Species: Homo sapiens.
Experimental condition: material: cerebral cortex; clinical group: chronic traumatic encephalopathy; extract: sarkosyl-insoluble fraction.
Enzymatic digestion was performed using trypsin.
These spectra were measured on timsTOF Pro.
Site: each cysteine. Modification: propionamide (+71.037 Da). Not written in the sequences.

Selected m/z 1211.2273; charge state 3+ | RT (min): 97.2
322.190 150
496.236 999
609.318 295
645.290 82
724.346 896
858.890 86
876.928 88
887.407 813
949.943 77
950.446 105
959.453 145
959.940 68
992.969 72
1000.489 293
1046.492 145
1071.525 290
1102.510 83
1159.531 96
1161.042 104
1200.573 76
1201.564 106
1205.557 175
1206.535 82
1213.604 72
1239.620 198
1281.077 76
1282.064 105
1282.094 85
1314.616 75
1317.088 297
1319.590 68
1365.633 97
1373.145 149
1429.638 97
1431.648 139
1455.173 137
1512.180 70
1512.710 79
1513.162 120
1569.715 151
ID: NATLSVHQLVENTDETYCIDNEALYDICFR
ID confidence: probable
Molecular formula: C156H239N41O55S2; Theoretical neutral mass: 3630.6607 Da; Explained intensity: 69%; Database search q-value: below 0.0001; Observed mass: 3630.660 Da; Termini: one end was not made by the enzyme; Order taken from the database: N1-H7, Q8-T16, C18-I19, F29-R30
Fragment annotation: y2 +FR (322.190), y3 +C (496.236), y4 +I (609.318), y5 +D (724.346), y6 +Y (887.407), y7 +L (1000.489), y8 +A (1071.525), y9 +E (1200.573), y10 +N (1314.616), y11 +D (1429.638), y13++ +CI (858.890), y23++ (1455.173), b16++ (876.928), b20++ (1159.531), b22++ +NE (1281.077), b24++ +AL (1373.145), b26++ +YD (1512.180), b17-NH3++ (949.943), p-NH3+++ (1205.557), b17-NH3++ M+1 (950.446)